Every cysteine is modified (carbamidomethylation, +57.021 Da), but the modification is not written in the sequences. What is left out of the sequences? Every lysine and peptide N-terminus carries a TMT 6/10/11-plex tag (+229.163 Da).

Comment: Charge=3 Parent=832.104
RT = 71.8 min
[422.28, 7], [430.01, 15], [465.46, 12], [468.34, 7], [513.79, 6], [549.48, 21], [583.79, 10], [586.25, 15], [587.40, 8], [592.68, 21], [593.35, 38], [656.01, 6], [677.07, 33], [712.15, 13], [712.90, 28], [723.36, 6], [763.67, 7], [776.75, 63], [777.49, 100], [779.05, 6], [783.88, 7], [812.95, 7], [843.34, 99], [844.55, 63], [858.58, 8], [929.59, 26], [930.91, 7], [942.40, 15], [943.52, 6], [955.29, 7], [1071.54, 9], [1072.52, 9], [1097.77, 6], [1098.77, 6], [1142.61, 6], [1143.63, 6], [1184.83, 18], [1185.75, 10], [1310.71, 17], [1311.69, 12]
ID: KAAEAPASPAAEVPCPGCPR, probability 99%
Modifications: only the fixed ones
Chemical formula: C101[13C]8H178N28[15N]2O32S2
Intensity explained: 63%
Bond coverage: 10 of 19
From protein: C2H2-type domain-containing protein (PAPYR_4384, A0ABQ8UMF1)
Location: 153-172
Species: Paratrimastix pyriformis
Measured neutral mass: 2493.290 Da
Stretches of unproven order: K1-E4, P9-A10, P14-C15, P16-R20
Peaks accounted for: y7^2 at 422.28, b4^2 at 430.01, b5^2 at 465.46, b6^2 at 513.79, b7^2 at 549.48, y5 at 586.25, b8^2 at 593.35, y12^2 at 656.01, b10^2 at 677.07, b11^2 at 712.90, b12^2 at 776.75, y7 at 843.34, b4 at 858.58, b5 at 929.59, y8 at 942.40, y8 iso1 at 943.52, b15^2 at 955.29, y9 at 1071.54, b7 at 1097.77, y10 at 1142.61, b8 at 1184.83, b8 iso1 at 1185.75, y12 at 1310.71, y12 iso1 at 1311.69

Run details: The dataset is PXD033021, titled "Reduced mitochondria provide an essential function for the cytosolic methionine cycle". Material from Paratrimastix pyriformis was analysed. The sample: material: cells; tmt channels: differential centrifugation subcellular fractions (LOPIT). Digestion was done with trypsin. Spectra from Orbitrap Fusion, fragmentation method CID. Fragment m/z values are accurate only to about 0.5.